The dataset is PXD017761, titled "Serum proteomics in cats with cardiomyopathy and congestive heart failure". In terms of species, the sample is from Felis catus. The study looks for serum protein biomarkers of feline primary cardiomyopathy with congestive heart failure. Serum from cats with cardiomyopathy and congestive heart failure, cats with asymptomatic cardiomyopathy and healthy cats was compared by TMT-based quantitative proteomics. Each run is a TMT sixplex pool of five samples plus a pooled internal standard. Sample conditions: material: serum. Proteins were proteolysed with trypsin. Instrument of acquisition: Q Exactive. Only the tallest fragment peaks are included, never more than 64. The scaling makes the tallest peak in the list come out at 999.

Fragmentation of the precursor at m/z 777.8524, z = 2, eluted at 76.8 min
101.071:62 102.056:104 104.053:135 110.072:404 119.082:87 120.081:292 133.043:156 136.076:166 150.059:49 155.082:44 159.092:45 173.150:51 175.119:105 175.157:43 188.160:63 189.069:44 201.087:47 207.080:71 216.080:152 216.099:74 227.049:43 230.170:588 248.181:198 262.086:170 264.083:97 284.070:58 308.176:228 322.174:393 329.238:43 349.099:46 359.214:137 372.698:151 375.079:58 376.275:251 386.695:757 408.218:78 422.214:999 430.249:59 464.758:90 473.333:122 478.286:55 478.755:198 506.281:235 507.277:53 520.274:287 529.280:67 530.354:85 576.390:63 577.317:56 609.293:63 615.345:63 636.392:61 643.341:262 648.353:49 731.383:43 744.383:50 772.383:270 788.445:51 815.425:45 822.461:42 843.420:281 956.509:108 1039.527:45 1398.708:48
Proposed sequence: [TMT6plex]-EFHEAITC[Carbamidomethyl]MGM
Certainty: near certain
Elemental formula: C63[13C]4H104N15[15N]O20S3; Calculated mass: 1553.6879 Da; Intensity explained: 56%; Bond coverage: 10 of 10; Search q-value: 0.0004; Measured neutral mass: 1553.690 Da
Peaks accounted for:
- y1+ +M, 150.059
- y2+ +G, 207.080
- b1+ +[TMT6plex]-E, 359.214
- b2+ +F, 506.281
- b3+ +H, 643.341
- b4+ +E, 772.383
- b5+ +A, 843.420
- b5++, 422.214
- b6+ +I, 956.509
- b6++, 478.755
- b7++ +T, 529.280
- b8++ +C[Carbamidomethyl], 609.293
- y2-H2O+, 189.069
- b7-H2O++, 520.274
- a2+, 478.286
- a3+, 615.345
- a4+, 744.383
- a5+, 815.425
- int EA, 201.087
- int TC[Carbamidomethyl], 262.086
- int C[Carbamidomethyl]MG, 349.099
- Imm-E, 102.056
- Imm-M, 104.053
- Imm-H, 110.072
- Imm-F, 120.081
- Imm-C(cam), 133.043
- intact tag, 230.170